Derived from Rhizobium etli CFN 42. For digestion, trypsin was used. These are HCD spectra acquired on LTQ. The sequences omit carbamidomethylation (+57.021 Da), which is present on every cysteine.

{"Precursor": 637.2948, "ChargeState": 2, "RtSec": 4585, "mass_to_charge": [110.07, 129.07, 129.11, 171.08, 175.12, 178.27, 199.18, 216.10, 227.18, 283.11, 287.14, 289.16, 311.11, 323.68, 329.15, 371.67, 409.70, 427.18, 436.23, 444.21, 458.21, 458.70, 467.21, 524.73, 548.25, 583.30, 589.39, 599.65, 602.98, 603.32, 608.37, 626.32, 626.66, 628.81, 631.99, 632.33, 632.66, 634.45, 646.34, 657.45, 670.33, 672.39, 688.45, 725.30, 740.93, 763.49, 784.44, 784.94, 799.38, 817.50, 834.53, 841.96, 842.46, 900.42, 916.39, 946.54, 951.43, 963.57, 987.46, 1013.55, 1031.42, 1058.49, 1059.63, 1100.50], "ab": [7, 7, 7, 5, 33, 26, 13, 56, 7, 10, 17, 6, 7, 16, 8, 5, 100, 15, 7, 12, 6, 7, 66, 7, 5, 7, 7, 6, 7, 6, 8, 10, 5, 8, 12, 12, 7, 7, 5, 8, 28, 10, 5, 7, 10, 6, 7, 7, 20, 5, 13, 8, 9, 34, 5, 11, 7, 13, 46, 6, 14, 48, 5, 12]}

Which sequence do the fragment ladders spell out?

At charge 2+, a precursor m/z of 637.2948 gives a neutral mass of 1272.575 Da.

y ladder, starting at 19.018 for water plus a proton, read from the C-terminus:
y1 175.12: +156.10 = R
y2 289.16: +114.04 = N
y3 436.23: +147.07 = F
y4 583.30: +147.07 = F
y5 670.33: +87.03 = S
y6 799.38: +129.05 = E
y7 900.42: +101.04 = T
y8 987.46: +87.04 = S
y9 1058.49: +71.03 = A
MH+ minus the last y ion: 215.09 = possibly N + T, or Q + S (order not shown)

b series, N-terminal end first, starting from the mass of a proton (1.007):
b2 216.10: +215.09 = possibly N + T, or Q + S (order not shown)
b3 287.14: +71.04 = A

The steps fix [215.09]ASTESFFNR, where a mass stands for residues that they leave open.

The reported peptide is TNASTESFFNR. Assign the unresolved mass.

215.09 = TN (calculated 215.091)
Its calculated mass is 1272.573 Da, and the precursor gives 1272.575.

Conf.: 99%
Peak annotations:
216.10: b2
1058.49: y9
987.46: y8
900.42: y7
175.12: y1
670.33: y5
799.38: y6
287.14: b3
436.23: y3
583.30: y4
289.16: y2